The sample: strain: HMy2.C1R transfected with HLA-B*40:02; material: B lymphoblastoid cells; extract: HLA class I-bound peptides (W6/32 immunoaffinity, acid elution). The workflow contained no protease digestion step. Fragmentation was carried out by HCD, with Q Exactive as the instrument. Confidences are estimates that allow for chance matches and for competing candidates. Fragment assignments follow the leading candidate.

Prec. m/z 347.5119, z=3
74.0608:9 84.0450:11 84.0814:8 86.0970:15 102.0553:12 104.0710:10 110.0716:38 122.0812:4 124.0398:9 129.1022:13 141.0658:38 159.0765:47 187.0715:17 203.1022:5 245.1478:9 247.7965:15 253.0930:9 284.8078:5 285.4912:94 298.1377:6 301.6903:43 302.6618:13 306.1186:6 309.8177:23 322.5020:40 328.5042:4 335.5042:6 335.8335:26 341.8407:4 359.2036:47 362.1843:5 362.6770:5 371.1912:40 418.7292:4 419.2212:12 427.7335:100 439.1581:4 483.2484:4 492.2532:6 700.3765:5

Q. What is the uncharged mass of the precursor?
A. 1039.514 Da, which is the difference m/z − 1.00728 multiplied by 3.

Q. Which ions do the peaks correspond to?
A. 301.6903 -> y5 2+; 359.2036 -> y6 2+; 427.7335 -> y7 2+; 285.4912 -> y7 3+; 492.2532 -> y8 2+; 328.5042 -> y8 3+; 187.0715 -> b2; 439.1581 -> b4; 700.3765 -> y6-NH3; 418.7292 -> y7-H2O 2+; 419.2212 -> y7-NH3 2+; 483.2484 -> y8-H2O 2+; 306.1186 -> b3-H2O; 159.0765 -> a2; 341.8407 -> parent-NH3 3+; 253.0930 -> HD internal; 84.0450 -> immonium E-H2O; 86.0970 -> immonium L/I; 102.0553 -> immonium E; 110.0716 -> immonium H

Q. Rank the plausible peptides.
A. GEHDASRRL - confident